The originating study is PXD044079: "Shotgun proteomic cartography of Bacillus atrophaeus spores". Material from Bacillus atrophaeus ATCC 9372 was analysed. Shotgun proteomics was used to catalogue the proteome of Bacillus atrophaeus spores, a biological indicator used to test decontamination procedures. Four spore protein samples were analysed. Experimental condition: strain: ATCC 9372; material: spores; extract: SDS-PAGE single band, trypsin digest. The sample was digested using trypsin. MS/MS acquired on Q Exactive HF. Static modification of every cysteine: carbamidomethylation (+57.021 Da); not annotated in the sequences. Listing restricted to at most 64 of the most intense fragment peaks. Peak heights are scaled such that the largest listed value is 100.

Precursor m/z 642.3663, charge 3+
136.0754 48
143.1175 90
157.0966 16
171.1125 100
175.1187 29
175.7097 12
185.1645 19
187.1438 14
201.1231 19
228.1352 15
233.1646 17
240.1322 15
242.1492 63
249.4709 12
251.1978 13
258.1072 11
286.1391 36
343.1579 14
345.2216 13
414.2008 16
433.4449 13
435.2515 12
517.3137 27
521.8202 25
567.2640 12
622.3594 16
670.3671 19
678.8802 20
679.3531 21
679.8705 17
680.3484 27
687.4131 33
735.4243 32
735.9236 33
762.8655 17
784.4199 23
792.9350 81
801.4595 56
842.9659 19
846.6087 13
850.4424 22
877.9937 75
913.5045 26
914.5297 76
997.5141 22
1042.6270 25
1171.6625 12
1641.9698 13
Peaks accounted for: 175.12 = y1 +R; 345.22 = y3 +GL; 517.31 = y5 +TA; 687.41 = y7 +GL; 801.46 = y8 +N; 914.53 = y9 +L; 1042.63 = y10 +K; 521.82 = y10^2+; 1171.66 = y11 +E; 678.88 = y13^2+ +NA; 735.42 = y14^2+ +L; 792.94 = y15^2+ +D; 877.99 = y17^2+ +AV; 913.50 = y18^2+ +A; 171.11 = b2 +VA; 242.15 = b3 +A; 784.42 = y8-NH3; 670.37 = y13-NH3^2+; 143.12 = a2; 228.14 = int(LN); 286.14 = int(AVD); 343.16 = int(DLN); 735.92 = y14^2+ iso1
Plausible peptides: {"VAAVDLNAEKLNGLTAGLR": 0.99}
Elemental formula: C83H145N25O27; Error: +1.5 ppm; Organism: Bacillus atrophaeus; Residues whose order the peaks leave open: N7-A8, G13-L14, T15-A16, G17-L18